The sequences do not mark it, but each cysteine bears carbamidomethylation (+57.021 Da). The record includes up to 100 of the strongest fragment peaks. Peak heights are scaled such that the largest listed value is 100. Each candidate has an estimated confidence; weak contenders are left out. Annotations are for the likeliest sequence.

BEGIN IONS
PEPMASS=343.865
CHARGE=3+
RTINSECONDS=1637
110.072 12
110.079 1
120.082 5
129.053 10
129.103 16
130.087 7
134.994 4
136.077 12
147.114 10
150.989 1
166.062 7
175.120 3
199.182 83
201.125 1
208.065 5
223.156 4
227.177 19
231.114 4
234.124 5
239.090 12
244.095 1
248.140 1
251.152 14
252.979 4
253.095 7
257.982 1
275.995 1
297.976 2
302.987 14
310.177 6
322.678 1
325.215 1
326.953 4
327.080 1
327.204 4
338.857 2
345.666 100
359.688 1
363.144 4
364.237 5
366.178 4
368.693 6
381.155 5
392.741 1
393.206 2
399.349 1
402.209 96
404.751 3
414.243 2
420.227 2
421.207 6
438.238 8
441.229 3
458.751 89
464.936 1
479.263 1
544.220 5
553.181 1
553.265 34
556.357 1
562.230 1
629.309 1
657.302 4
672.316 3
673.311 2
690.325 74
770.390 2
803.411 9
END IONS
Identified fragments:
110.072 → imm H
129.103 → y1-H2O
130.087 → y1-NH3
136.077 → imm Y
147.114 → y1
199.182 → a2
223.156 → int IH-CO
227.177 → b2
244.095 → int DQ
251.152 → int IH
253.095 → int HD
310.177 → y2
345.666 → y5²⁺
364.237 → int IIH
366.178 → int IHD
381.155 → int HDQ
393.206 → y6-H2O²⁺
402.209 → y6²⁺
420.227 → y3-H2O
421.207 → y3-NH3
438.238 → y3
458.751 → y7²⁺
479.263 → int IIHD
544.220 → int HDQY
553.265 → y4
672.316 → y5-H2O
690.325 → y5
803.411 → y6
Match: IIIHDQYK
Posterior probability: 99%
PTMs: none | Chemical formula: C48H76N12O13 | Theoretical neutral mass: 1028.5655 Da | Share of listed intensity explained: 83% | Bonds covered: 7 of 7 | Precursor neutral mass: 1028.573 Da | Residues the ladder does not order: none

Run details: Origin (species): Homo sapiens. Fragmented by HCD.